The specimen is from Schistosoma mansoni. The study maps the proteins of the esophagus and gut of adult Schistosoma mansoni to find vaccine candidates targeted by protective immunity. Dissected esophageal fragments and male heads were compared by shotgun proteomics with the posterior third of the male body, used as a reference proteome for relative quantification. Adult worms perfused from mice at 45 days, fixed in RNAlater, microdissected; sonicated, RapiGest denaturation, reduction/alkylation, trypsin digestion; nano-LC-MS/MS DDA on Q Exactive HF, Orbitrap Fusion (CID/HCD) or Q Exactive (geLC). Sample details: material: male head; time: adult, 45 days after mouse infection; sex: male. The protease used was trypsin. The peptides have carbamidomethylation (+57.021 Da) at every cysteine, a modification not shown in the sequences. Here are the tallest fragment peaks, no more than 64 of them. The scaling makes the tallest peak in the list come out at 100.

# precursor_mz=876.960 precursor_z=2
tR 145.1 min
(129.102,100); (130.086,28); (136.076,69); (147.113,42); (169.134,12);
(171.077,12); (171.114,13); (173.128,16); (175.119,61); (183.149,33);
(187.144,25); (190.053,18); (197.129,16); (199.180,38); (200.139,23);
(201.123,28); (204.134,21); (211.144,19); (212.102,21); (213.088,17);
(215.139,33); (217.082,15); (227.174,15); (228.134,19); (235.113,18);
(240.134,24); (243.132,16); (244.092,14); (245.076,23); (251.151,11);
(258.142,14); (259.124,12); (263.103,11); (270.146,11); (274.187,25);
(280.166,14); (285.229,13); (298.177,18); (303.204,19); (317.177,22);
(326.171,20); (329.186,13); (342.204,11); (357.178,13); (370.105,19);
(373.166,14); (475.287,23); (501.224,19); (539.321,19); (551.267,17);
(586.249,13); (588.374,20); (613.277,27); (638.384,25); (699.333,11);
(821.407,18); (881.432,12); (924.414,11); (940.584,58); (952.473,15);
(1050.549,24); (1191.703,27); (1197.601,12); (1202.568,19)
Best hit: [Acetyl]-M[Oxidation]DEKYDIIVLGTGLK [90%]
Modifications: acetylation on the N-terminus and oxidation on M1
Molecular formula: C78H129N17O26S
Share of listed intensity explained: 23%
Backbone bonds with an ion: 5 of 14
Protein's organism: Schistosoma mansoni
Observed mass: 1751.905 Da
Assigned peaks: y1-H2O = 129.102 | y1-NH3 = 130.086 | immonium Y = 136.076 | y1 = 147.113 | b1 = 190.053 | y5 = 475.287 | y6 = 588.374 | y11 = 1191.703